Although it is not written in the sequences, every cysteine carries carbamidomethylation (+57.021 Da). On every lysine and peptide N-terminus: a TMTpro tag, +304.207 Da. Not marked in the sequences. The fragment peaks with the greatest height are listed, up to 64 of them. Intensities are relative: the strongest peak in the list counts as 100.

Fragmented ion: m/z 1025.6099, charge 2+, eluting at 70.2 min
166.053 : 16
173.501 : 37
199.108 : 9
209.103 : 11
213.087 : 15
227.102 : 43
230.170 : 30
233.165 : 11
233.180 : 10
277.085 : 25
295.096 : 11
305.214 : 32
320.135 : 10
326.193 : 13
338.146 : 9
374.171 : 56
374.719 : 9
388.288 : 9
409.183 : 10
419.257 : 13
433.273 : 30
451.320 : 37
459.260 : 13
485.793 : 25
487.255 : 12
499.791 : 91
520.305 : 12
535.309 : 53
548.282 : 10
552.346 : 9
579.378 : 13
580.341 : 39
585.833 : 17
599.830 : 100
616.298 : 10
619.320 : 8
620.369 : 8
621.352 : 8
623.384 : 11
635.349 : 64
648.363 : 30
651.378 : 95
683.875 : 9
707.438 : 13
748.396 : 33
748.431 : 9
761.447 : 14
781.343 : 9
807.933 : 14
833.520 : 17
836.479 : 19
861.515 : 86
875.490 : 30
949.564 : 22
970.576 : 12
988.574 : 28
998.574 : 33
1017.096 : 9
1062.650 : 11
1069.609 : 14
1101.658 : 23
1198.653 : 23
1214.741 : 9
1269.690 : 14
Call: NTQLNLLLEQQK
Confidence: secure
Calculated mass: 2049.2079 Da; Precursor error: -1.3 ppm; Matched intensity: 21%; Cleavages seen: 11 of 11
Peak annotations: [(305.214, "whole tag"), (419.257, "b1"), (451.320, "y1"), (520.305, "b2"), (579.378, "y2"), (620.369, "a3"), (648.363, "b3"), (707.438, "y3"), (761.447, "b4"), (836.479, "y4"), (875.490, "b5"), (949.564, "y5"), (988.574, "b6"), (1017.096, "precursor-NH3^2"), (1062.650, "y6"), (1101.658, "b7"), (1214.741, "b8")]

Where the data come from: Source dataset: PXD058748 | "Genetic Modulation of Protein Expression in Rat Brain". Sample origin: Rattus norvegicus. Sample details: material: whole brain. Cleavage enzyme: trypsin. For these measurements the instrument was Orbitrap Fusion and fragmentation was done by HCD.